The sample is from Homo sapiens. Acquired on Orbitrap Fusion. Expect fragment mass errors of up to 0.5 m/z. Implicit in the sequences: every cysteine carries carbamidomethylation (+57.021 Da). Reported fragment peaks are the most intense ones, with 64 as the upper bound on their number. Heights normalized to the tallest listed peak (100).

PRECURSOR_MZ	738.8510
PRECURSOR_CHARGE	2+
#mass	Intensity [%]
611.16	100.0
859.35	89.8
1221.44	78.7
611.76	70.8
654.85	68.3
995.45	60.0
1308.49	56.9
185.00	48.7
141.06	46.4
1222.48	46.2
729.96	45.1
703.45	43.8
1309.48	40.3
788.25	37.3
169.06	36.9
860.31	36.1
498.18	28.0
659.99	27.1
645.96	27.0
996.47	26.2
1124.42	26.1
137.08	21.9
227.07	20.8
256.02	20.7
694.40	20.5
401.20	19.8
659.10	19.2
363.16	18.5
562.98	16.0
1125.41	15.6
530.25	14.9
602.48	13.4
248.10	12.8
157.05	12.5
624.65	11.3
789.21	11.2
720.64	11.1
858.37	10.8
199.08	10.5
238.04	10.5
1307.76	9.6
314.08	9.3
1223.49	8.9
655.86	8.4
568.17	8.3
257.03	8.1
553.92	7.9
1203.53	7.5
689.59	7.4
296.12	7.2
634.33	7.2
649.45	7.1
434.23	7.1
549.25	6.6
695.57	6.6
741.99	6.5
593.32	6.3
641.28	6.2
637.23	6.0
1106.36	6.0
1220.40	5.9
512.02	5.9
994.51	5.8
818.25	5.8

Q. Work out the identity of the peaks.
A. 141.06: a2 | 169.06: b2 | 185.00: y1 | 238.04: b3-H2O | 256.02: b3 | 296.12: y2-H2O | 314.08: y2 | 401.20: y3 | 498.18: y8^2 | 512.02: y4-H2O | 530.25: y4 | 553.92: y9-H2O^2 | 562.98: y9^2 | 611.16: y10^2 | 641.28: y5-H2O | 654.85: y11^2 | 659.10: y5 | 694.40: y12-H2O^2 | 703.45: y12^2 | 729.96: precursor-H2O^2 | 788.25: y6 | 789.21: y6+i | 818.25: b8 | 859.35: y7 | 860.31: y7+i | 995.45: y8 | 996.47: y8+i | 1106.36: y9-H2O | 1124.42: y9 | 1125.41: y9+i | 1203.53: y10-H2O | 1221.44: y10 | 1222.48: y10+i | 1308.49: y11 | 1309.48: y11+i

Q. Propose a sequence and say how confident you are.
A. APSPEK[Label:13C(6)15N(2)]AEEESER[Label:13C(6)15N(4)], very strong, 99%